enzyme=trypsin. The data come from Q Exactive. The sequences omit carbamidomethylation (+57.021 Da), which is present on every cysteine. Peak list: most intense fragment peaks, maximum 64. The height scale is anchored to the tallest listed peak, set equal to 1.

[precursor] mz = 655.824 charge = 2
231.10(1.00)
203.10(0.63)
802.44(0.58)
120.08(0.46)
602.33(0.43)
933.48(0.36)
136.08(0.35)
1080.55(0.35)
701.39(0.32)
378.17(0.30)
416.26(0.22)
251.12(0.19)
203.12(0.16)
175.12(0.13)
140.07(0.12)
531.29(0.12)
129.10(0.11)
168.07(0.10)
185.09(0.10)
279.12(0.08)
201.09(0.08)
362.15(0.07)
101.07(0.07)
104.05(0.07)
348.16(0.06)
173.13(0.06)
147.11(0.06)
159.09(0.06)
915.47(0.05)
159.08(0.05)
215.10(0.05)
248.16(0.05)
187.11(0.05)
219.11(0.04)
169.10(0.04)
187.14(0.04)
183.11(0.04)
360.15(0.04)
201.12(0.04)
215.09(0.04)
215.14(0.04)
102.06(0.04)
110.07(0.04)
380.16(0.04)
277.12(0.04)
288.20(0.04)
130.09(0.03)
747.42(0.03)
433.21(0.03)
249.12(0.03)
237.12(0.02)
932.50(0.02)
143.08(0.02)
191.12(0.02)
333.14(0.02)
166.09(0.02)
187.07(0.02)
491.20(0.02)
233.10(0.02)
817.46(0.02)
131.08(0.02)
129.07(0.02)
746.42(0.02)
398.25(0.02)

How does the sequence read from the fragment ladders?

The precursor is at m/z 655.824, its charge is 2+, and its neutral mass is 1309.633 Da.

y series, C-terminal residue first, counted from water plus a proton (19.018):
y1 175.12: +156.10 = R
y2 288.20: +113.08 = L/I
y3 416.26: +128.06 = Q
y4 531.29: +115.03 = D
y5 602.33: +71.04 = A
y6 701.39: +99.06 = V
y7 802.44: +101.05 = T
y8 933.48: +131.04 = M
y9 1080.55: +147.07 = F
Beyond the last y ion, up to the whole peptide (MH+): 230.09 = possibly E + T, or M + V (order not shown)

For the b series, read from the N-terminus and start from a proton (1.007):
b2 231.10: +230.09 = possibly E + T, or M + V (order not shown)
b3 378.17: +147.07 = F

From these steps alone: [gap 230.09]FMTVADQLR. Any L could be I.

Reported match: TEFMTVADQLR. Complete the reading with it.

- TE: calculated 230.090, observed 230.09
Calculated mass 1309.634 Da; observed 1309.633 Da.

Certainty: 99%
Interpreted peaks:
ion	m/z
Q immonium	101.07
E immonium	102.06
M immonium	104.05
F immonium	120.08
int(AD-CO)	159.08
int(TV-CO)	173.13
y1	175.12
int(TV-H2O)	183.11
int(AD)	187.07
int(TV)	201.12
a2	203.10
int(MT-H2O)	215.09
b2	231.10
int(MT)	233.10
int(EF-CO)	249.12
int(FM-CO)	251.12
int(EF)	277.12
int(FM)	279.12
y2	288.20
b3-H2O	360.15
int(FMT-H2O)	362.15
b3	378.17
int(FMT)	380.16
y3-H2O	398.25
y3	416.26
b4-H2O	491.20
y4	531.29
y5	602.33
y6	701.39
y7	802.44
y8-H2O	915.47
y8	933.48
y9	1080.55